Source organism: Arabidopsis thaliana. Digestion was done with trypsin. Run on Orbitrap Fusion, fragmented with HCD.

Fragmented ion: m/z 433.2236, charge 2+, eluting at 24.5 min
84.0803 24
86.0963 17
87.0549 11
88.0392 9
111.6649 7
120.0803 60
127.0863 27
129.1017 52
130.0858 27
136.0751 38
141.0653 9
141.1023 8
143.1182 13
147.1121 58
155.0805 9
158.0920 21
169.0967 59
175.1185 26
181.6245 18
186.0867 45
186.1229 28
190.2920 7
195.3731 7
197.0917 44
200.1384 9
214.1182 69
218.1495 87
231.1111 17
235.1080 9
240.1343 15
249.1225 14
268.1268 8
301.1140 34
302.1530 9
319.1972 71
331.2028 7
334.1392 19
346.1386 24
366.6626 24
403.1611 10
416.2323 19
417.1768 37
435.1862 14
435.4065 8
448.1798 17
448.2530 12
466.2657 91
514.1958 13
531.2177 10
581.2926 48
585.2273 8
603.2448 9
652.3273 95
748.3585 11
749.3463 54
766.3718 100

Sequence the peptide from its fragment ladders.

Neutral precursor mass: 864.433 Da, from m/z 433.2236 at charge 2+.

y ladder (C-terminus first), start = water + proton (19.018):
y1 147.1121: +128.0943 = K
y2 218.1495: +71.0374 = A
y3 319.1972: +101.0477 = T
y4 466.2657: +147.0685 = F
y5 581.2926: +115.0269 = D
y6 652.3273: +71.0347 = A
y7 766.3718: +114.0445 = N
Final y -> MH+: 99.07 = V

This spectrum was matched to VNADFTAK, which has a computed mass of 864.434 Da.

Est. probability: 0.99
Assignments: 84.0803 (K-17 immonium); 87.0549 (N immonium); 88.0392 (D immonium); 120.0803 (F immonium); 129.1017 (y1-18); 130.0858 (y1-17); 147.1121 (y1); 158.0920 (internal NA-28); 186.0867 (internal NA); 186.1229 (a2); 197.0917 (b2-17); 200.1384 (y2-18); 214.1182 (b2); 218.1495 (y2); 231.1111 (internal FT-18); 249.1225 (internal FT); 268.1268 (b3-17); 301.1140 (internal NAD); 319.1972 (y3); 334.1392 (internal ADF); 435.1862 (internal ADFT); 448.1798 (internal NADF); 448.2530 (y4-18); 466.2657 (y4); 581.2926 (y5); 652.3273 (y6); 748.3585 (y7-18); 749.3463 (y7-17); 766.3718 (y7)